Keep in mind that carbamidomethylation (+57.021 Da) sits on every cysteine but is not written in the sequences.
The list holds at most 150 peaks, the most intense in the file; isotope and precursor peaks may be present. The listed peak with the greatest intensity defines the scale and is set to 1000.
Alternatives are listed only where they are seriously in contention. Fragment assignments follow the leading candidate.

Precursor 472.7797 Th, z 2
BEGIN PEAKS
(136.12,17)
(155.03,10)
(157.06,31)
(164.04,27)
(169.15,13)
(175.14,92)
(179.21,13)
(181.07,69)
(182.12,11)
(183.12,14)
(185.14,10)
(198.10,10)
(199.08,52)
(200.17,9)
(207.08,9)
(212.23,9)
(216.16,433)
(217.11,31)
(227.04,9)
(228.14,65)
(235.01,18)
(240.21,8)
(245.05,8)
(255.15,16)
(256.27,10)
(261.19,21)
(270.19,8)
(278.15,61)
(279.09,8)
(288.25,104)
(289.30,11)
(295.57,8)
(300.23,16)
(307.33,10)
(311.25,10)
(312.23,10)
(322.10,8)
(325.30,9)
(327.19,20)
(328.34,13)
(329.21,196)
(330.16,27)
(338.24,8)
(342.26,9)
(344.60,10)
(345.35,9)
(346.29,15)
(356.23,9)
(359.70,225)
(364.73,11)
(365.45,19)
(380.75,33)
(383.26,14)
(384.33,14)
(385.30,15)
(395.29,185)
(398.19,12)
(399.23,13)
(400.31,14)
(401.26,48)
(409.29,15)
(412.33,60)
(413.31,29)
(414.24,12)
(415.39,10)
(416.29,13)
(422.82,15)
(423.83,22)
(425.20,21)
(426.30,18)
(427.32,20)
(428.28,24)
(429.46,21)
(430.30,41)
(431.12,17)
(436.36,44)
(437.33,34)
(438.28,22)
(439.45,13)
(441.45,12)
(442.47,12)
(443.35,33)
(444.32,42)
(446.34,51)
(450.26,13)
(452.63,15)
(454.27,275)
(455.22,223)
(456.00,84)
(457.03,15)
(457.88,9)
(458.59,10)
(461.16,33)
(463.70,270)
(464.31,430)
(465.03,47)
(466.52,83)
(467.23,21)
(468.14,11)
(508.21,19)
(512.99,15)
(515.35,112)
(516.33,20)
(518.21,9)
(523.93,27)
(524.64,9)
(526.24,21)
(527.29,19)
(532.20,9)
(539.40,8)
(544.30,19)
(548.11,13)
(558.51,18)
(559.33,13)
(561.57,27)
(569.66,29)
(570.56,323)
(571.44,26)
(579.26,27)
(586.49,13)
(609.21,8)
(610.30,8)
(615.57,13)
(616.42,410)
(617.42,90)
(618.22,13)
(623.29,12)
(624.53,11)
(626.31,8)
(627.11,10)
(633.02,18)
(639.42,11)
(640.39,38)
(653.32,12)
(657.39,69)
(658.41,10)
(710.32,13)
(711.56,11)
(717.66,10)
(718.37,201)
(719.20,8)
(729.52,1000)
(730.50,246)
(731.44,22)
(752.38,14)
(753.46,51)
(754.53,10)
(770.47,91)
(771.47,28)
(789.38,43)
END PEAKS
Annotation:
m/z 175.14: y1
m/z 288.25: y2
m/z 401.26: y3
m/z 515.35: y4
m/z 616.42: y5
m/z 729.52: y6
m/z 216.16: b2
m/z 329.21: b3
m/z 430.30: b4
m/z 657.39: b6
m/z 770.47: b7
m/z 199.08: b2-NH3
m/z 412.33: b4-H2O
m/z 526.24: b5-H2O
m/z 640.39: b6-NH3
m/z 753.46: b7-NH3
m/z 463.70: precursor-H2O++
m/z 617.42: y5 M+1
m/z 658.41: b6 M+1
m/z 730.50: y6 M+1
m/z 754.53: b7-NH3 M+1
m/z 771.47: b7 M+1
Assignment: SQLTNLIR
P(correct): 99%
Lower-ranked matches: none found
Elemental formula: C40H73N13O13
Theoretical neutral mass: 943.5451 Da
Share of listed intensity explained: 46%
Bond coverage: 6 of 7
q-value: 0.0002
Precursor neutral mass: 943.545 Da

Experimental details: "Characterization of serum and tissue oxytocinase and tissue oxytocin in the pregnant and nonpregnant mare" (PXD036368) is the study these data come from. Biological source: Equus caballus. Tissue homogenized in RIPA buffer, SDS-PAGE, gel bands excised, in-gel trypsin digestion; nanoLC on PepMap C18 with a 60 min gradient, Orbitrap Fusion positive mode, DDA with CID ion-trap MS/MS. Digestion was done with trypsin. Source instrument: Orbitrap Fusion. Fragment m/z values are accurate only to about 0.5.